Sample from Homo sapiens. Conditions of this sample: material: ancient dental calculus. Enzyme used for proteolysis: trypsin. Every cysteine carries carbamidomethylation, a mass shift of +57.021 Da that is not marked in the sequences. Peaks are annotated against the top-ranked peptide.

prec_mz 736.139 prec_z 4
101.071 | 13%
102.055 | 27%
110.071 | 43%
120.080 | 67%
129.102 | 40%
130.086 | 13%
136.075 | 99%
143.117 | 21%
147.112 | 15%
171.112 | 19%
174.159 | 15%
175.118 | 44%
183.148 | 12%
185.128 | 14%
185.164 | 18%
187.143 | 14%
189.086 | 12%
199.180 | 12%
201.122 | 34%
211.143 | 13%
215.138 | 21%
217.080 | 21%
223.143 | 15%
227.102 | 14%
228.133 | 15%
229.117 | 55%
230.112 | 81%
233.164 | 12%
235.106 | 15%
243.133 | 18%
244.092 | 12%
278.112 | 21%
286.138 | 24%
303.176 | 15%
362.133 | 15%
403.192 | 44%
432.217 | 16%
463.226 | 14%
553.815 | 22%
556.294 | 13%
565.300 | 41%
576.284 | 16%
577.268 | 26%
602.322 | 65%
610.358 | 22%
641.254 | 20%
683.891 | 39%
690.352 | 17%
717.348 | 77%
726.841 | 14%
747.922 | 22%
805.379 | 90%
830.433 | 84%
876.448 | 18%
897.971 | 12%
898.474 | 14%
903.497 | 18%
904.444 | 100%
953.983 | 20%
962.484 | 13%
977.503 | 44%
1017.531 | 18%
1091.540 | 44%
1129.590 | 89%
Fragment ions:
* 101.071 = immonium Q
* 102.055 = immonium E
* 110.071 = immonium H
* 120.080 = immonium F
* 129.102 = y1-H2O
* 130.086 = y1-NH3
* 136.075 = immonium Y
* 143.117 = a2
* 147.112 = y1
* 171.112 = b2
* 463.226 = b4
* 577.268 = b5
* 690.352 = b6
* 805.379 = b7
* 876.448 = a8
* 904.444 = b8
* 1017.531 = b9
Putative peptide: LGEYNIDVLEGGEQFIDASKIIRHPK (90%)
Elemental formula: C132H209N35O41; Explained intensity: 33%; Bonds covered: 8 of 25; Source protein: Anionic trypsin (Q29463); Location: 73-98; Residues the ladder does not order: L1-G2, E3-Y4, E10-P25